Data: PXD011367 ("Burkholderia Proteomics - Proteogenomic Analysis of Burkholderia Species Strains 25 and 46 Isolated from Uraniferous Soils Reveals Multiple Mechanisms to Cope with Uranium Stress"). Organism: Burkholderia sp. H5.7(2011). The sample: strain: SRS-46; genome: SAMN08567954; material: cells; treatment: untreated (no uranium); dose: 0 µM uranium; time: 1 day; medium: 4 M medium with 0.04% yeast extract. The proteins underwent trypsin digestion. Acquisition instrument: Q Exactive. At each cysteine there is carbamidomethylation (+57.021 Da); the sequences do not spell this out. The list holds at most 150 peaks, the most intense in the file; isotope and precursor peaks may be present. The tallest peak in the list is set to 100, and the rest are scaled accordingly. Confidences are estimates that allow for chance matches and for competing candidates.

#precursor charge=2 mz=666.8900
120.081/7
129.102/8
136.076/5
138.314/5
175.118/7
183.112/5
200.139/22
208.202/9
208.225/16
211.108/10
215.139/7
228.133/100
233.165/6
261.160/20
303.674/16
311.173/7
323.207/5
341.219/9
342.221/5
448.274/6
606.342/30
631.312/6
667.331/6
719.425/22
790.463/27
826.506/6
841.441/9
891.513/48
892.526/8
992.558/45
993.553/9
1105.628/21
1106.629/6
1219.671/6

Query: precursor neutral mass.
Result 1331.765 Da; calc: (m/z − 1.00728) × 2.

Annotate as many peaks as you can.
448.274	y4
606.342	y6 +GT
303.674	y6++
719.425	y7 +L
790.463	y8 +A
891.513	y9 +T
992.558	y10 +T
1105.628	y11 +L
1219.671	y12 +N
228.133	b2 +IN
341.219	b3 +L
129.102	y1-H2O
211.108	b2-NH3
323.207	b3-H2O
200.139	a2
215.139	internal LT
342.221	b3 iso1
993.553	y10 iso1
1106.629	y11 iso1

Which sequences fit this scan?
INLTTALGTSLTK - 0.99

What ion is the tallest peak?
Identity of m/z 228.133: b2 - the first 2 residues (IN), charge 1+.

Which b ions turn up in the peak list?
b2 and b3.

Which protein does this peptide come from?
UvrABC system protein A (uvrA, A0A2S8IHH3, Burkholderia cepacia), residues 523 to 535; it is shared, with other genes numbering 16.